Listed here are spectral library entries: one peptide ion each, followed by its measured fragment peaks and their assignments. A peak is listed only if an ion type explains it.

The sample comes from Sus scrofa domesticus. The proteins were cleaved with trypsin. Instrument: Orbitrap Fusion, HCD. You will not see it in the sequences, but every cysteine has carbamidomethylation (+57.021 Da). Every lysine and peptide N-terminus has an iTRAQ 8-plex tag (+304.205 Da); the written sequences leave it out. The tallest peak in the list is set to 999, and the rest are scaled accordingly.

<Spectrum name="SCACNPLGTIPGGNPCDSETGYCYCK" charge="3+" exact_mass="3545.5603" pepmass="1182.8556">
<data>
  <peak mz="136.075" height="68" ann="imm. Y"/>
  <peak mz="155.082" height="65" ann="internal PG"/>
  <peak mz="212.103" height="65" ann="internal NP"/>
  <peak mz="230.096" height="64" ann="internal PC-CO"/>
  <peak mz="258.090" height="79" ann="internal PC"/>
  <peak mz="305.209" height="148" ann="tag ion"/>
  <peak mz="326.146" height="269" ann="internal PGGN"/>
  <peak mz="373.118" height="168" ann="internal PCD"/>
  <peak mz="392.241" height="107" ann="b1"/>
  <peak mz="451.313" height="356" ann="y1"/>
  <peak mz="552.273" height="99" ann="b2"/>
  <peak mz="595.315" height="58" ann="a3"/>
  <peak mz="611.351" height="118" ann="y2"/>
  <peak mz="623.309" height="195" ann="b3"/>
  <peak mz="774.412" height="108" ann="y3"/>
  <peak mz="783.333" height="190" ann="b4"/>
  <peak mz="897.382" height="999" ann="b5"/>
  <peak mz="934.446" height="130" ann="y4"/>
  <peak mz="994.426" height="70" ann="b6"/>
  <peak mz="1097.504" height="60" ann="y5"/>
  <peak mz="1107.526" height="124" ann="b7"/>
  <peak mz="1154.520" height="126" ann="y6"/>
  <peak mz="1164.539" height="82" ann="b8"/>
  <peak mz="1247.570" height="227" ann="b9-H2O"/>
  <peak mz="1255.555" height="130" ann="y7"/>
  <peak mz="1265.589" height="131" ann="b9"/>
  <peak mz="1360.660" height="60" ann="b10-H2O"/>
  <peak mz="1378.670" height="85" ann="b10"/>
  <peak mz="1471.640" height="67" ann="y9"/>
</data>
</Spectrum>
Probability correct: 0.99

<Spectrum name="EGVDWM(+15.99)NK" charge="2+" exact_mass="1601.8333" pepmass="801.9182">
<data>
  <peak mz="305.208" height="504" ann="tag ion"/>
  <peak mz="406.260" height="136" ann="a1"/>
  <peak mz="434.251" height="727" ann="b1"/>
  <peak mz="451.314" height="648" ann="y1"/>
  <peak mz="491.270" height="315" ann="b2"/>
  <peak mz="562.345" height="255" ann="a3"/>
  <peak mz="565.361" height="147" ann="y2"/>
  <peak mz="590.342" height="291" ann="b3"/>
  <peak mz="648.394" height="186" ann="y3-CH4SO"/>
  <peak mz="705.368" height="999" ann="b4"/>
  <peak mz="769.920" height="476" ann="p-CH4SO^2"/>
  <peak mz="863.457" height="257" ann="a5"/>
  <peak mz="891.447" height="252" ann="b5"/>
  <peak mz="1088.528" height="175" ann="b7-CH4SO"/>
  <peak mz="1105.587" height="168" ann="y7-CH4SO"/>
  <peak mz="1169.585" height="128" ann="y7"/>
</data>
</Spectrum>
Probability correct: 0.99

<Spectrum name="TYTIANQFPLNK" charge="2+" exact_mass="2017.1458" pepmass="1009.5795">
<data>
  <peak mz="136.076" height="96" ann="imm. Y"/>
  <peak mz="325.187" height="113" ann="internal PLN"/>
  <peak mz="406.255" height="396" ann="b1"/>
  <peak mz="451.314" height="911" ann="y1"/>
  <peak mz="541.327" height="153" ann="a2"/>
  <peak mz="551.306" height="122" ann="b2-H2O"/>
  <peak mz="565.357" height="296" ann="y2"/>
  <peak mz="569.322" height="340" ann="b2"/>
  <peak mz="652.357" height="379" ann="b3-H2O"/>
  <peak mz="670.367" height="539" ann="b3"/>
  <peak mz="755.455" height="148" ann="a4"/>
  <peak mz="765.443" height="174" ann="b4-H2O"/>
  <peak mz="775.494" height="999" ann="y4"/>
  <peak mz="783.451" height="331" ann="b4"/>
  <peak mz="854.492" height="345" ann="b5"/>
  <peak mz="922.572" height="225" ann="y5"/>
  <peak mz="968.530" height="233" ann="b6"/>
  <peak mz="1096.583" height="382" ann="b7"/>
  <peak mz="1215.669" height="88" ann="a8"/>
  <peak mz="1235.699" height="170" ann="y8"/>
  <peak mz="1243.650" height="272" ann="b8"/>
</data>
</Spectrum>
Probability correct: 0.99